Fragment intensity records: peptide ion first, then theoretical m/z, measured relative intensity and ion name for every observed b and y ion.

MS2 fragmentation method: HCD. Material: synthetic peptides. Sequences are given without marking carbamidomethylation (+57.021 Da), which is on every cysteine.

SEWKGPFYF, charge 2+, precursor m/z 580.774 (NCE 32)
166.086 100 y1
217.082 40 b2
329.150 35 y2
403.161 8 b3
573.271 5 y4
630.292 13 y5
758.387 21 y6
832.399 45 b7
944.466 49 y7
995.462 19 b8

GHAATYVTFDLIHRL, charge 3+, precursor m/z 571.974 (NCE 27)
132.102 14 y1
195.088 96 b2
213.135 9 y3²⁺
266.125 39 b3
269.677 14 y4²⁺
288.203 32 y2
326.219 25 y5²⁺
337.162 14 b4
350.674 9 b7²⁺
383.732 24 y6²⁺
401.198 27 b8²⁺
425.262 100 y3
438.210 16 b5
457.266 39 y7²⁺
507.790 41 y8²⁺
532.246 15 b10²⁺
538.346 82 y4
557.324 15 y9²⁺
601.273 71 b6
638.856 13 y10²⁺
651.430 53 y5
689.380 20 y11²⁺
700.341 69 b7
724.898 40 y12²⁺
760.417 100 y13²⁺
766.457 94 y6
791.910 5 b14²⁺
801.389 33 b8
913.525 63 y7
948.457 4 b9
1014.573 67 y8
1063.484 31 b10
1113.641 11 y9
1176.568 12 b11

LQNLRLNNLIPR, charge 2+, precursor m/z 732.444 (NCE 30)
175.119 41 y1
242.150 15 b2
272.172 89 y2
356.193 11 b3
385.256 11 y3
483.778 30 b8²⁺
611.873 11 y10²⁺
726.426 11 y6
839.510 26 y7
966.548 26 b8
1079.632 34 b9
1192.716 100 b10

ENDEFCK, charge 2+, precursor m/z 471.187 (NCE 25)
147.113 53 y1
244.093 5 b2
307.143 68 y2
349.644 3 y5²⁺
454.212 100 y3
583.254 28 y4
698.281 53 y5
812.324 9 y6

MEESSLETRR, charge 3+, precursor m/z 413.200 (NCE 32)
166.114 1 y2²⁺
175.119 26 y1
216.638 14 y3²⁺
261.090 12 b2
281.159 2 y4²⁺
337.701 5 y5²⁺
381.217 10 y6²⁺
390.133 1 b3
424.733 50 y7²⁺
432.268 6 y3
489.254 87 y8²⁺
553.775 100 y9²⁺
561.310 4 y4
761.426 2 y6
848.458 2 y7

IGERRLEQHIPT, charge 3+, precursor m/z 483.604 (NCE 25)
120.066 1 y1
171.113 1 b2
217.118 53 y2
300.155 1 b3
330.202 1 y3
427.746 1 b7²⁺
491.775 1 b8²⁺
560.305 34 b9²⁺
575.328 1 y9²⁺
616.847 100 b10²⁺
854.484 1 b7
1119.602 1 b9

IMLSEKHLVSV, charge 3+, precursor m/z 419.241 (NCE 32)
118.086 46 y1
205.118 100 y2
245.132 66 b2
304.187 3 y3
358.216 3 b3
406.237 15 y7²⁺
420.226 10 b7²⁺
449.753 11 y8²⁺
476.768 2 b8²⁺
506.295 10 y9²⁺
554.330 9 y5
571.816 7 y10²⁺
682.425 6 y6
702.385 3 b6
811.467 9 y7
839.444 23 b7
898.499 26 y8
1011.583 5 y9

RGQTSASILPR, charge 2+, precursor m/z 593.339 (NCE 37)
175.119 99 y1
214.130 6 b2
272.172 62 y2
342.188 7 b3
344.672 13 b7²⁺
385.256 15 y3
443.236 5 b4
498.340 10 y4
530.268 7 b5
601.305 22 b6
656.409 13 y6
688.337 72 b7
743.441 30 y7
801.421 100 b8
844.489 29 y8
914.505 96 b9
972.547 20 y9
1011.558 16 b10
1029.569 80 y10

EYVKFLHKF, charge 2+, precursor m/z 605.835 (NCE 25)
166.086 7 y1
293.113 25 b2
294.181 29 y2
392.182 8 b3
410.247 3 y6²⁺
431.240 12 y3
459.782 16 y7²⁺
520.277 3 b4
523.295 100 b8²⁺
541.313 12 y8²⁺
544.324 5 y4
667.345 5 b5
691.393 18 y5
780.429 8 b6
819.488 19 y6
917.488 24 b7
918.556 23 y7